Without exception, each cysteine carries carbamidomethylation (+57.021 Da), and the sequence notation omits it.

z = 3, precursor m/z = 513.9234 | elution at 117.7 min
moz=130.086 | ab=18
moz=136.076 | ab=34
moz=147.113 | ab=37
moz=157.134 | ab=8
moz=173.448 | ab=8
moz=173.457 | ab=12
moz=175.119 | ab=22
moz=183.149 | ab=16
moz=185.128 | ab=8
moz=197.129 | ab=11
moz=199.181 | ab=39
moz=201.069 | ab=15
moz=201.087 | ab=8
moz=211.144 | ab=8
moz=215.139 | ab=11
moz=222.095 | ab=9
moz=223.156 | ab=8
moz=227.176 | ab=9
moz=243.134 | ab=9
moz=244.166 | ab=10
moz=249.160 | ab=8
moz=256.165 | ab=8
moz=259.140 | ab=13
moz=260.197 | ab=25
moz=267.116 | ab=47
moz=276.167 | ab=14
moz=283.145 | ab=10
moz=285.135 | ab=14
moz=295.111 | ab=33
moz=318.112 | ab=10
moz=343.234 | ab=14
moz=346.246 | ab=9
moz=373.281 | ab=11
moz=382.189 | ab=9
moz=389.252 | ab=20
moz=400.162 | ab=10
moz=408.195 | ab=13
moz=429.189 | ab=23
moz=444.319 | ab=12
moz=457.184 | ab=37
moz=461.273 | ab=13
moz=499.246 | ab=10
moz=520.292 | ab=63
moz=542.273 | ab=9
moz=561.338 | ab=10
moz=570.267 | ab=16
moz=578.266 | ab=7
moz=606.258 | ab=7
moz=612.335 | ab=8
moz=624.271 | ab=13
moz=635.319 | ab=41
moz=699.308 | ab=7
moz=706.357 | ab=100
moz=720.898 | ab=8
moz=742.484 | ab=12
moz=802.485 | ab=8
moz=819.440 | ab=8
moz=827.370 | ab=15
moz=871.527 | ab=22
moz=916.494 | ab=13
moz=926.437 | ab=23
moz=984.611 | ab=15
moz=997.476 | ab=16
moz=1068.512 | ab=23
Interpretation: MYLTDPIADMLTR (0.99)
Modified residues: none
Chemical formula: C67H110N16O21S2
Theoretical neutral mass: 1538.7473 Da
Share of listed intensity explained: 41%
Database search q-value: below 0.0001
Precursor neutral mass: 1538.748 Da
Peak annotations: y6 at 706.36 | y4 at 520.29 | a2 at 267.12 | y5 at 635.32 | immonium Y at 136.08 | b2 at 295.11 | y1 at 175.12 | y3 at 389.25 | y2 at 276.17 | y8 at 916.49 | y2-NH3 at 259.14 | b5 at 624.27 | b3 at 408.20 | int(ADM) at 318.11 | y7 at 819.44 | b5-H2O at 606.26
Likely also present: VGDFHIEGAVAALLK (3+), giving y1 at 147.11 | y2 at 260.20 | y3 at 373.28 | y4 at 444.32 | y8 at 742.48 | y9 at 871.53 | b9 at 926.44 | y10 at 984.61

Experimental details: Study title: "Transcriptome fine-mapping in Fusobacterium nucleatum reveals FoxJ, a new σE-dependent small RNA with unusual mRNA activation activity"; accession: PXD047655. Biological source: Fusobacterium nucleatum subsp. nucleatum ATCC 23726. Conditions of this sample: strain: ATCC 23726; material: cells; genome: NZ_CP028109.1. The proteins had been digested by trypsin. Spectra were acquired by HCD fragmentation; the instrument was Orbitrap Fusion.